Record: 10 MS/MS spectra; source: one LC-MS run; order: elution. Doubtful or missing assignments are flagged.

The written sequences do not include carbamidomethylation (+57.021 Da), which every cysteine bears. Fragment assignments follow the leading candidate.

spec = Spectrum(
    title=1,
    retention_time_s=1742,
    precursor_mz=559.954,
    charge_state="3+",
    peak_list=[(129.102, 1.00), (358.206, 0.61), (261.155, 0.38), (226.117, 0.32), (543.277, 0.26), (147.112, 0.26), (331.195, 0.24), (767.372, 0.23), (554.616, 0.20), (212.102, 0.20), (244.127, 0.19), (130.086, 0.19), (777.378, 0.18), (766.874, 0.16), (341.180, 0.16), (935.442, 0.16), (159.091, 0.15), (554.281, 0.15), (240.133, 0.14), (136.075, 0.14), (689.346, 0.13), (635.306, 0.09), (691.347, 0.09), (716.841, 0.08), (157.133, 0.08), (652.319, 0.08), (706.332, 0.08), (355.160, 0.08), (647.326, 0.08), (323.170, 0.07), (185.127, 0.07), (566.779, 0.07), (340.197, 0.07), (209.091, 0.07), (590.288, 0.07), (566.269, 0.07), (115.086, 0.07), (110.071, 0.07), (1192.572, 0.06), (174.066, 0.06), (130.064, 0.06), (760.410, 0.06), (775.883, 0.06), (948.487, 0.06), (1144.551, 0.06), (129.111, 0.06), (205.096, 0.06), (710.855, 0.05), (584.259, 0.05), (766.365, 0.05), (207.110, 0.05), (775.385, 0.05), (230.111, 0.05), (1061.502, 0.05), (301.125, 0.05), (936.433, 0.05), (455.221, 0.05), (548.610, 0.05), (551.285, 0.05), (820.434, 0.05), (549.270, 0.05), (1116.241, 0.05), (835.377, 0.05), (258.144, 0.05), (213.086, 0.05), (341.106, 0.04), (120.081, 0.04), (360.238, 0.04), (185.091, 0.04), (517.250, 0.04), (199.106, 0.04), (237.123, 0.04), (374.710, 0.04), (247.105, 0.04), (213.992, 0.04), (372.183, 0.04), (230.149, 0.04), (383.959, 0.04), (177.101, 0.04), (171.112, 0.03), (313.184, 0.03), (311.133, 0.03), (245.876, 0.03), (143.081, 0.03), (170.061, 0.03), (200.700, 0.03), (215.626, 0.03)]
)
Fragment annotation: 120.081 (immonium F), 129.102 (y1-H2O), 130.086 (y1-NH3), 147.112 (y1), 159.091 (immonium W), 230.149 (a2), 237.123 (b4^2), 240.133 (b2-H2O), 244.127 (y2-NH3), 258.144 (b2), 261.155 (y2), 340.197 (y3-H2O), 341.180 (y3-NH3), 355.160 (b3-NH3), 358.206 (y3), 372.183 (b3), 455.221 (b4-H2O), 554.281 (parent-NH3^3), 554.616 (parent-NH3^3 M+1), 652.319 (b10-NH3^2), 691.347 (y5), 710.855 (y11^2), 766.365 (b12^2), 766.874 (y12-NH3^2), 767.372 (y12-NH3^2 M+1), 775.385 (y12^2), 775.883 (y12^2 M+1), 948.487 (y7)
Peptide call: KENTKEEKFWPNK
P(correct): 0.99
Other candidates: none close
Mods: none
Elemental formula: C76H116N20O23

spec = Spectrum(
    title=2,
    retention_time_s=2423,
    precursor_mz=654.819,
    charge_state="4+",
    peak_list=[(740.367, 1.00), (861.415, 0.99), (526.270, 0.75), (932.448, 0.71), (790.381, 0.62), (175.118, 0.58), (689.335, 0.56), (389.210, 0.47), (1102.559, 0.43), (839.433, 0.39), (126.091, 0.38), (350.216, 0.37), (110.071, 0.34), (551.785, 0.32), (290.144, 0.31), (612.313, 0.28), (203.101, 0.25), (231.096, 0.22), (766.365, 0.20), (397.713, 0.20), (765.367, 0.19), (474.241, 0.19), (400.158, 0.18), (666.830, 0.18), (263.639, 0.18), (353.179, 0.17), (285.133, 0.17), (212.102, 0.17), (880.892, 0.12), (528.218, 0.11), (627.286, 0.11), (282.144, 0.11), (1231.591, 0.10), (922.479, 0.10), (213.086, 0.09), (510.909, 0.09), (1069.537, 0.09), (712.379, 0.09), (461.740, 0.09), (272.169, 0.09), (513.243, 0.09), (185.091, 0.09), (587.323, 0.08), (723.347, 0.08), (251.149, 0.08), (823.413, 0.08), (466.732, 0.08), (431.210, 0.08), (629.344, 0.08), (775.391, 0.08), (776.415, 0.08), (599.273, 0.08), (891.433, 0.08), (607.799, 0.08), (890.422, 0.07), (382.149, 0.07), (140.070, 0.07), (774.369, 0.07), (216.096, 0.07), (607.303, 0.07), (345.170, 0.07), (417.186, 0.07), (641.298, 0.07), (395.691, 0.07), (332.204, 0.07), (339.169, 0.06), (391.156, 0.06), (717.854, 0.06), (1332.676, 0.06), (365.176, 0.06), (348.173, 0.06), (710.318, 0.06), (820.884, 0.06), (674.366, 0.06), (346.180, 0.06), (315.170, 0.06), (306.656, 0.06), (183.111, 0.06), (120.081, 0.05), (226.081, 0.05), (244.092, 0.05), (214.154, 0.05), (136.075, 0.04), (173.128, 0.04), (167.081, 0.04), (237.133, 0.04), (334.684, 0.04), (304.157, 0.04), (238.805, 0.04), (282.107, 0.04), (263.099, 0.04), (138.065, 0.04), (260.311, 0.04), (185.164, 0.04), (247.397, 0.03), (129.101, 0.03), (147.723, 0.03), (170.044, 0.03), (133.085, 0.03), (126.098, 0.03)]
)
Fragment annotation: 110.071 (immonium H), 120.081 (immonium F), 126.091 (immonium K(ac)-NH3), 136.075 (immonium Y), 175.118 (y1), 185.091 (int. TT-H2O), 185.164 (a2), 203.101 (int. TT), 213.086 (int. TE-H2O), 216.096 (int. NT), 231.096 (int. TE), 237.133 (int. HV), 244.092 (int. DQ), 251.149 (int. LH), 263.099 (int. FD), 263.639 (y4^2), 285.133 (int. HF), 290.144 (y2), 306.656 (b5^2), 332.204 (b3-H2O), 345.170 (y5^2), 350.216 (b3), 389.210 (y3), 391.156 (int. FDQ), 395.691 (y6^2), 400.158 (int. HFD), 431.210 (y7^2), 461.740 (b8-H2O^2), 466.732 (y8^2), 513.243 (int. LHFD), 526.270 (y4), 528.218 (int. HFDQ), 551.785 (y9^2), 607.303 (y10-H2O^2), 607.799 (y10-NH3^2), 612.313 (b5), 666.830 (y11^2), 689.335 (y5), 723.347 (b6-NH3), 740.367 (b6), 765.367 (y13-H2O^2), 774.369 (y13^2), 790.381 (y6), 839.433 (b7), 861.415 (y7), 880.892 (y15-NH3^2), 922.479 (b8-H2O), 932.448 (y8), 1069.537 (b9), 1102.559 (y9), 1231.591 (y10)
Peptide call: VLHFDQVTENTTEK[+42.0106]AATYHVDR
P(correct): 0.99
Other candidates: none close
Mods: acetylation on K14
Elemental formula: C114H174N32O39

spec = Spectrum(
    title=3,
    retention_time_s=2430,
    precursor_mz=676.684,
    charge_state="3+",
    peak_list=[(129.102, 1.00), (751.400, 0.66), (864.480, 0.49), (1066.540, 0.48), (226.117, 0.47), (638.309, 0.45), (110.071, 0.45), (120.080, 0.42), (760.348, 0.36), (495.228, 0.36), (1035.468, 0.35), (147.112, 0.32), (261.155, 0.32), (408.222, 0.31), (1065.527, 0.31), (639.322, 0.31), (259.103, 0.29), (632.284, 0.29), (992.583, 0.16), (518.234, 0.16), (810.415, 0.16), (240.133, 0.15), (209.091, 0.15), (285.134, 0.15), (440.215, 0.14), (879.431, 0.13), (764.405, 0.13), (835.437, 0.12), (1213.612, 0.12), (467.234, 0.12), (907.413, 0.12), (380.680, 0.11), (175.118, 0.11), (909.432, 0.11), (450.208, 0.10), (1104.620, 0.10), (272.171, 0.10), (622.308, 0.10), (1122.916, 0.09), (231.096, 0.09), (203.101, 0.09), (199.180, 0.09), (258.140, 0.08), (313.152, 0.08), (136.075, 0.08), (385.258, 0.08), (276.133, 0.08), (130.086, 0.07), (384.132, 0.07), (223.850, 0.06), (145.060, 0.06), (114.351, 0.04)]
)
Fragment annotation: 110.071 (immonium H), 120.080 (immonium F), 129.102 (y1-H2O), 130.086 (y1-NH3), 145.060 (b2), 147.112 (y1), 203.101 (int. TE-CO), 231.096 (int. TE), 259.103 (b3), 261.155 (y2), 276.133 (int. QF), 380.680 (b7^2), 408.222 (y3), 467.234 (a5), 495.228 (b5), 518.234 (b9^2), 632.284 (b6), 638.309 (y5), 751.400 (y6), 760.348 (b7), 810.415 (b14^2), 835.437 (y13^2), 864.480 (y7), 907.413 (b8), 992.583 (y8), 1035.468 (b9)
Peptide call: SGNVHHQFQKLLTEFNK at M+1
P(correct): 0.90
Other candidates: none close
Mods: none
Elemental formula: C91H139N27O26

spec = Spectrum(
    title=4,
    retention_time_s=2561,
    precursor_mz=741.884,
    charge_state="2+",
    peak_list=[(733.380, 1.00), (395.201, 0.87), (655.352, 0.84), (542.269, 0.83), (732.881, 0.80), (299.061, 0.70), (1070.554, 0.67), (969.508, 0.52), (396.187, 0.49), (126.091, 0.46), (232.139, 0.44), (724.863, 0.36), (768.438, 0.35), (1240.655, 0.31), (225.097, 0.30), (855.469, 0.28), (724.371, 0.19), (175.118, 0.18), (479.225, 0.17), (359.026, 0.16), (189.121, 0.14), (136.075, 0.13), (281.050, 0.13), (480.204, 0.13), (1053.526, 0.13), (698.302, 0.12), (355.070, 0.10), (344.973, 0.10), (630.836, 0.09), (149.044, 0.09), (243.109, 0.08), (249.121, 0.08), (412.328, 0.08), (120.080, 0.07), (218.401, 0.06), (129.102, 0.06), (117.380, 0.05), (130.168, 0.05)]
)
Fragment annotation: 120.080 (immonium F), 126.091 (immonium K(ac)-NH3), 136.075 (immonium Y), 175.118 (y1), 225.097 (b2-H2O), 232.139 (y2), 243.109 (b2), 395.201 (y3), 396.187 (b3-NH3), 542.269 (y4), 655.352 (y5), 698.302 (b6-NH3), 732.881 (parent-H2O^2), 733.380 (parent-H2O^2 M+1), 768.438 (y6), 855.469 (y7), 969.508 (y8), 1053.526 (y9-NH3), 1070.554 (y9), 1240.655 (y10)
Peptide call: QNK[+42.0106]TNSILFYGR
P(correct): 0.80
Other candidates: [+42.0106]-QNKTNSILFYGR (0.20)
The site of the modification is ambiguous.

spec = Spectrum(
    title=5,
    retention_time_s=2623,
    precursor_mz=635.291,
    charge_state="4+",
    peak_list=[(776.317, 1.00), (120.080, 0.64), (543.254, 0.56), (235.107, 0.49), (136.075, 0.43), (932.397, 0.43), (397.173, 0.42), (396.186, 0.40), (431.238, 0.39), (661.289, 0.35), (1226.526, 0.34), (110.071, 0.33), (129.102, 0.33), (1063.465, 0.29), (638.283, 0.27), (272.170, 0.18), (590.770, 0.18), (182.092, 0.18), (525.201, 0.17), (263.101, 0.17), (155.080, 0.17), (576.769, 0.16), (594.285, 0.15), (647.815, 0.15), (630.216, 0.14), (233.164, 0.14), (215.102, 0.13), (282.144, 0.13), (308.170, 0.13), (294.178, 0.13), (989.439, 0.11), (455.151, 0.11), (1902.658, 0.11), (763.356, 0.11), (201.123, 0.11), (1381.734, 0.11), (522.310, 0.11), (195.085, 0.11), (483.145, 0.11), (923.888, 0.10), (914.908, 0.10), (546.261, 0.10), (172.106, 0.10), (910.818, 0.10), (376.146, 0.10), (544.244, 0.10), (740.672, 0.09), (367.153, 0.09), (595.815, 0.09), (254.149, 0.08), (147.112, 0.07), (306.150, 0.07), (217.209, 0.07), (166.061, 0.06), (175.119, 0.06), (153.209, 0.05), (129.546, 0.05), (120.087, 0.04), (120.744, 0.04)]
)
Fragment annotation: 110.071 (immonium H), 120.080 (immonium F), 129.102 (y1-H2O), 136.075 (immonium Y), 147.112 (y1), 172.106 (a2), 182.092 (b2-H2O), 195.085 (int. GH), 201.123 (int. LS), 215.102 (int. VD), 235.107 (int. DF-CO), 263.101 (int. DF), 282.144 (b3-NH3), 294.178 (y2), 308.170 (int. GHI), 396.186 (b4-H2O), 397.173 (b4-NH3), 431.238 (y3), 483.145 (int. DDDH), 543.254 (b5-H2O), 546.261 (y4), 590.770 (b11-H2O^2), 661.289 (y5), 776.317 (y6), 923.888 (y16-NH3^2), 1063.465 (y9), 1226.526 (y10)
Peptide call: QAVDFLSNEGHIYSTVDDDHFK at M+1
P(correct): 0.90
Other candidates: none close
Mods: none
Elemental formula: C112H161N29O39

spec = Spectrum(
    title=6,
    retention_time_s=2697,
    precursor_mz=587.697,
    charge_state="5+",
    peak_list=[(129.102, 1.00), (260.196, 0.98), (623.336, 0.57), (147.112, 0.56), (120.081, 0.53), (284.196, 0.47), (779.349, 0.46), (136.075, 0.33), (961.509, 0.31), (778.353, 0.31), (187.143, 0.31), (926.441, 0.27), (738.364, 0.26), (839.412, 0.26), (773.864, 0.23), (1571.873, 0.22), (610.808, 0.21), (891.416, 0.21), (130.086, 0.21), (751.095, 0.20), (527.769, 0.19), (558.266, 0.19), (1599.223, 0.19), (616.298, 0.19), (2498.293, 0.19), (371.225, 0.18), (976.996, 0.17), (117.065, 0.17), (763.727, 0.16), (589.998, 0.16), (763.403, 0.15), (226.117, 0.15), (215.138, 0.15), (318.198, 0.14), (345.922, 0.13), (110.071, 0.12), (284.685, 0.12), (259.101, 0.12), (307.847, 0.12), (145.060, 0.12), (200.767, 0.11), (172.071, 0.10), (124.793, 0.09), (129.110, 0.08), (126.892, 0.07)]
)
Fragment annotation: 110.071 (immonium H), 117.065 (a2), 120.081 (immonium F), 129.102 (y1-H2O), 130.086 (y1-NH3), 136.075 (immonium Y), 145.060 (b2), 147.112 (y1), 172.071 (int. GN), 187.143 (int. LT-CO), 215.138 (int. LT), 259.101 (b3), 260.196 (y2), 371.225 (y3-H2O), 527.769 (y9^2), 623.336 (y5), 738.364 (y6), 839.412 (y7), 926.441 (y8)
Peptide call: SGNVHHQFQKLLTEFNKSTDAYELK
P(correct): 0.90
Other candidates: none close
Mods: none
Elemental formula: C131H200N36O41

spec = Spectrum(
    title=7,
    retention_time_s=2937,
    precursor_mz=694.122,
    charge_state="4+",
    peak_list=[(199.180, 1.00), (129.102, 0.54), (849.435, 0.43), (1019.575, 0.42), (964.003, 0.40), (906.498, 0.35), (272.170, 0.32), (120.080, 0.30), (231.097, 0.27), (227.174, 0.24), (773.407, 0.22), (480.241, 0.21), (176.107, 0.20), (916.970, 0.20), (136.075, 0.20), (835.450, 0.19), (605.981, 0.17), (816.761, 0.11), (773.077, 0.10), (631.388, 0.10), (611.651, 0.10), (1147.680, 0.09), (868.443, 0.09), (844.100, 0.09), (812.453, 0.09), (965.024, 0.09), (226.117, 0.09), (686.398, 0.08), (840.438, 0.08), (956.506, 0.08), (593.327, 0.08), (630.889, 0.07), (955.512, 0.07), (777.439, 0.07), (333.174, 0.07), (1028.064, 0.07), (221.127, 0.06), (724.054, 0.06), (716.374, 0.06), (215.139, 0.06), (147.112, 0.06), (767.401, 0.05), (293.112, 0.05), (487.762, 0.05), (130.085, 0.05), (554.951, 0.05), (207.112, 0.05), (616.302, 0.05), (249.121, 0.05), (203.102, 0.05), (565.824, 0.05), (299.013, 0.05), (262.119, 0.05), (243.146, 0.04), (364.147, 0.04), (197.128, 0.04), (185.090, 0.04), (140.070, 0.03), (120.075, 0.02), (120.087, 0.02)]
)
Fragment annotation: 120.080 (immonium F), 129.102 (y1-H2O), 130.085 (y1-NH3), 136.075 (immonium Y), 147.112 (y1), 197.128 (int. LT-H2O), 199.180 (a2), 203.102 (int. TE-CO), 215.139 (int. LT), 227.174 (b2), 231.097 (int. TE), 243.146 (int. NK), 293.112 (int. YE), 333.174 (y3), 364.147 (int. AYE), 480.241 (y4), 565.824 (y10-NH3^2), 593.327 (y5), 630.889 (y11^2), 631.388 (y11^2 M+1), 686.398 (y12-H2O^2), 812.453 (y14^2), 835.450 (y7), 849.435 (y22^3), 868.443 (b15-H2O^2), 906.498 (y8), 964.003 (y17^2), 1019.575 (y9), 1028.064 (y18^2), 1147.680 (y10)
Peptide call: LLTEFNKSTDAYELKIANKLFGEK at M+1
P(correct): 0.90
Other candidates: none close
Mods: none
Elemental formula: C127H202N30O39

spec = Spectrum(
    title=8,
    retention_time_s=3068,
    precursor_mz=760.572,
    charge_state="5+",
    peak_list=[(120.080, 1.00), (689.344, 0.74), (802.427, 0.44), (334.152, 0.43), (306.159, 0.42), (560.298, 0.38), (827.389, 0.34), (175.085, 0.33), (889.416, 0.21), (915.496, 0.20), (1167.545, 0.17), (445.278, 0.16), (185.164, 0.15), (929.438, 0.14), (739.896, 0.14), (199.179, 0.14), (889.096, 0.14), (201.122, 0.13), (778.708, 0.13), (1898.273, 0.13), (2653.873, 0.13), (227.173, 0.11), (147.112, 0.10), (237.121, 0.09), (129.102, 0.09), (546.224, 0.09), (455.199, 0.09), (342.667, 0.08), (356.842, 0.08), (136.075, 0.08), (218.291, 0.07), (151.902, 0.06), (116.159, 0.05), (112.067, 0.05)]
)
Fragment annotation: 120.080 (immonium F), 129.102 (y1-H2O), 136.075 (immonium Y), 147.112 (y1), 199.179 (int. LL-CO), 201.122 (y2-NH3), 227.173 (int. LL), 306.159 (a2), 334.152 (b2), 445.278 (y4), 546.224 (b4), 560.298 (y5), 689.344 (y6), 802.427 (y7), 889.416 (b7), 915.496 (y8)
Peptide call: FWPN[+0.9840]KNTYKSVQMMRQYNSFNFALLEDVQAK
P(correct): 0.45
Other candidates: FWPNKN[+0.9840]TYKSVQMMRQYNSFNFALLEDVQAK (0.25); FWPNKNTYKSVQMMRQYNSFNFALLEDVQAK at M+1 (0.15)

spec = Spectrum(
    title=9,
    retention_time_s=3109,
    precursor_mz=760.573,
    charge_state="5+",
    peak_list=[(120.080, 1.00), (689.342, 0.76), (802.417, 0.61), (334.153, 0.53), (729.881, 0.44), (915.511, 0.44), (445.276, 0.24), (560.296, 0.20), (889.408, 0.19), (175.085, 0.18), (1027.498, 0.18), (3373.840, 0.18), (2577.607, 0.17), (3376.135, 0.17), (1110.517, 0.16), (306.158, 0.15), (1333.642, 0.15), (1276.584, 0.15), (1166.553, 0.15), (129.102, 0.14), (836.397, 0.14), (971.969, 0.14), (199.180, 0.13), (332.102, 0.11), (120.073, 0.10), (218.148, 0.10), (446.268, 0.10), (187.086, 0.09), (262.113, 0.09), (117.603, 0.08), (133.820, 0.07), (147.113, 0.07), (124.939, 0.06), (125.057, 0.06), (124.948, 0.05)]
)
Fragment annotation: 120.080 (immonium F), 129.102 (y1-H2O), 147.113 (y1), 218.148 (y2), 306.158 (a2), 334.153 (b2), 445.276 (y4), 560.296 (y5), 689.342 (y6), 802.417 (y7), 915.511 (y8)
Peptide call: FWPNKNTYKSVQMMRQYNSFNFALLEDVQAK at M+1
P(correct): 0.45
Other candidates: FWPN[+0.9840]KNTYKSVQMMRQYNSFNFALLEDVQAK (0.20); FWPNKN[+0.9840]TYKSVQMMRQYNSFNFALLEDVQAK (0.15)

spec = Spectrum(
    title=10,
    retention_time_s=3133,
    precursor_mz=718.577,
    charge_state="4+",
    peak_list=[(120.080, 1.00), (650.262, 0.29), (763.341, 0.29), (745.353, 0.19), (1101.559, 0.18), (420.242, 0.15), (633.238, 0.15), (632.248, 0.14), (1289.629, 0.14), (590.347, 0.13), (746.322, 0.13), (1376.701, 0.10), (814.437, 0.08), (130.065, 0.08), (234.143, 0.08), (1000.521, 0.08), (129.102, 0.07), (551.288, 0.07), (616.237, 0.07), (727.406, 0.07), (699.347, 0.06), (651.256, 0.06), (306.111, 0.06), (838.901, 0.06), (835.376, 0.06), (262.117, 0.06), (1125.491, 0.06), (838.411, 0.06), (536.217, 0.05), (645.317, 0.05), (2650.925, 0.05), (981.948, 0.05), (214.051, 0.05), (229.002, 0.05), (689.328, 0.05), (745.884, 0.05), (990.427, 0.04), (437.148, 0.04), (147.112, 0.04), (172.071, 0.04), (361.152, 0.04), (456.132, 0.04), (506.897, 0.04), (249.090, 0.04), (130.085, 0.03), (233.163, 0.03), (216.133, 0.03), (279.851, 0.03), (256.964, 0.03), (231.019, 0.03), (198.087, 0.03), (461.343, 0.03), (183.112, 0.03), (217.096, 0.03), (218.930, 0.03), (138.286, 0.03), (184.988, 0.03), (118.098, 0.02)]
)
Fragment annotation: 120.080 (immonium F), 129.102 (y1-H2O), 130.085 (y1-NH3), 147.112 (y1), 172.071 (int. NG), 216.133 (y2-H2O), 234.143 (y2), 249.090 (b2), 262.117 (int. FN), 306.111 (b3), 420.242 (y4), 437.148 (b4), 536.217 (b5), 551.288 (y10^2), 590.347 (y6), 632.248 (b6-H2O), 633.238 (b6-NH3), 645.317 (y12^2), 650.262 (b6), 699.347 (b7-CH4SO), 727.406 (y7), 746.322 (b7-NH3), 763.341 (b7), 814.437 (y8), 838.411 (y16^2), 1000.521 (y9), 1101.559 (y10), 1289.629 (y12)
Peptide call: TM[+15.9949]GMVNIFNGDADLSGMTWSHGLSVSK
P(correct): 0.98
Other candidates: none close
Mods: oxidation on M2
Elemental formula: C122H191N33O41S3

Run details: The specimen is from Homo sapiens. The peptides result from digestion with trypsin. The peptide ions were fragmented by HCD.